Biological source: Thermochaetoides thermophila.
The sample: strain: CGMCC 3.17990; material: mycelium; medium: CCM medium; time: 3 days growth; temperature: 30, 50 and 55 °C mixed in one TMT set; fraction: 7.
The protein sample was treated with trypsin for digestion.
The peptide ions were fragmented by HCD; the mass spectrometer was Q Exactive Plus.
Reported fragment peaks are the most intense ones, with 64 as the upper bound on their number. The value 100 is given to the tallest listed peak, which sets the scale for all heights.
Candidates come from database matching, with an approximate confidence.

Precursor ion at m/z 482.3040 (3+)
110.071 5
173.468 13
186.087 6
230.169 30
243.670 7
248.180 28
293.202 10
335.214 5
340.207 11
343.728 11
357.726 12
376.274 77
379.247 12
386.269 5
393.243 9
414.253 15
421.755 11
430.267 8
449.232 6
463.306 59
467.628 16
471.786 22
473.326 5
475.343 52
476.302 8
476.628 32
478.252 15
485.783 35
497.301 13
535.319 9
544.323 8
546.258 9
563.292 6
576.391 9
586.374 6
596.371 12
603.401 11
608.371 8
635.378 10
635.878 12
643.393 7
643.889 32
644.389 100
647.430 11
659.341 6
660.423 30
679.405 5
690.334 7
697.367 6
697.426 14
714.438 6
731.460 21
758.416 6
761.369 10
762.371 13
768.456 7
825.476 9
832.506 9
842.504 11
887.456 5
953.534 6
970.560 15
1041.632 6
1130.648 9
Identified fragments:
186.087 → internal GQ
230.169 → intact tag
357.726 → b4++
376.274 → y1
386.269 → b1
393.243 → b5++
421.755 → b6++
475.343 → y2
476.302 → parent-H2O+++
476.628 → parent-NH3+++
485.783 → b7++
497.301 → b2-NH3
535.319 → b8++
586.374 → y3-NH3
596.371 → b3-NH3
603.401 → y3
643.393 → y4-NH3
660.423 → y4
714.438 → b4
731.460 → y5
768.456 → b5-NH3
825.476 → b6-NH3
832.506 → y6
842.504 → b6
953.534 → b7-NH3
970.560 → b7
1041.632 → y8-H2O
Top candidate: (tmt)-RQVTAGQVK(tmt) (prob. 99%)
Modified residues: a TMT 6/10/11-plex tag on the N-terminus and a TMT 6/10/11-plex tag on K9; Intensity explained: 46%; Backbone bonds with an ion: 7 of 8; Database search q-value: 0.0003; Observed mass: 1443.890 Da; Order not fixed by the main ion series: Q2-V3